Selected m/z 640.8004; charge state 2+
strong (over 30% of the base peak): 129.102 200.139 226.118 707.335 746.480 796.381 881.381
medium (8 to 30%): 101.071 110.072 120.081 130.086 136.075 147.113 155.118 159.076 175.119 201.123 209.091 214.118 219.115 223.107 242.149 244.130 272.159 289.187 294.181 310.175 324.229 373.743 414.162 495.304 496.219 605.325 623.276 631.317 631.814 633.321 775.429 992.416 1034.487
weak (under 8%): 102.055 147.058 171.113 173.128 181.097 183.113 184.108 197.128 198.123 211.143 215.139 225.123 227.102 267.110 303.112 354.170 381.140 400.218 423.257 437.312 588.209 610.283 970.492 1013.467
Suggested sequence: TGLQC[Propionamide]PSNDFK
Estimated confidence: 0.90
Modified residues: propionamide on C5; Molecular formula: C54H85N15O19S; Calculated monoisotopic mass: 1279.5867 Da; Matched intensity: 39%; Cleavages seen: 7 of 10; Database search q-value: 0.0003; Source protein: Protein Shroom2 (Shroom2, A2ALU4); Organism: Mus musculus
Matched peaks: 101.071 [imm. Q]; 120.081 [imm. F]; 129.102 [y1-H2O]; 130.086 [y1-NH3]; 147.113 [y1]; 159.076 [b2]; 272.159 [b3]; 294.181 [y2]; 354.170 [y6^2]; 400.218 [b4]; 414.162 [PSND internal]; 496.219 [y8-H2O^2]; 610.283 [y5]; 707.335 [y6]; 881.381 [y7]; 992.416 [y8-NH3]

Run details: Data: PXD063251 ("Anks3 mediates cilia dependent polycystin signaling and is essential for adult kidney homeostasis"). In terms of species, the sample is from Mus musculus. The sample: strain: Pkd1 flox/flox; Pax8rtTA; TetOCre; material: primary kidney cell culture; extract: anti-Anks3 immunoprecipitate, 75 kDa gel band. Digestion protease: trypsin. Instrument: Q Exactive Plus.